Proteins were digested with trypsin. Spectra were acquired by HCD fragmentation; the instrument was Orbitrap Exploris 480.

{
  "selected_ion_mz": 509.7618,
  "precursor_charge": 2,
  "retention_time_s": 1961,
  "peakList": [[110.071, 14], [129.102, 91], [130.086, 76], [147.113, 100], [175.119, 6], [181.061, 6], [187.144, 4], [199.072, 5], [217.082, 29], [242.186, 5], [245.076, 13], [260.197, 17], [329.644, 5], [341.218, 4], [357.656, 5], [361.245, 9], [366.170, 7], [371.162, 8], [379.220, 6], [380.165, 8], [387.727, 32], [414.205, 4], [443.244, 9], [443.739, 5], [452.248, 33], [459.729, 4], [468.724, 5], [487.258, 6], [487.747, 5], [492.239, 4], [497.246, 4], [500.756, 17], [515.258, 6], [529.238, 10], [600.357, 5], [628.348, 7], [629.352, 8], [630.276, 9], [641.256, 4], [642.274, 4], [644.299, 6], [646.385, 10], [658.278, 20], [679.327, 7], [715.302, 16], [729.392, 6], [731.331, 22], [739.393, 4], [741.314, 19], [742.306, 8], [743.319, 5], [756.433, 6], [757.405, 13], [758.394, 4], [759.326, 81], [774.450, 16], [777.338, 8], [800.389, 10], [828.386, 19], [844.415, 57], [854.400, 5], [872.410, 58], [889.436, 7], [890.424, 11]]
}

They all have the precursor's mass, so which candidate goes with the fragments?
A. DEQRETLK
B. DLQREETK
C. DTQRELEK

Chosen: A (DEQRETLK).

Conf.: 0.99
Fragment annotation:
  129.102 y1-H2O
  130.086 y1-NH3
  147.113 y1
  217.082 a2
  242.186 y2-H2O
  245.076 b2
  260.197 y2
  329.644 b5^2
  361.245 y3
  371.162 b6-H2O^2
  380.165 b6^2
  387.727 y6^2
  443.244 y7-H2O^2
  443.739 y7-NH3^2
  452.248 y7^2
  500.756 p-H2O^2
  515.258 internal QRET
  529.238 b4
  641.256 b5-NH3
  646.385 y5
  658.278 b5
  731.331 a6
  741.314 b6-H2O
  742.306 b6-NH3
  756.433 y6-H2O
  759.326 b6
  774.450 y6
  844.415 a7
  854.400 b7-H2O
  872.410 b7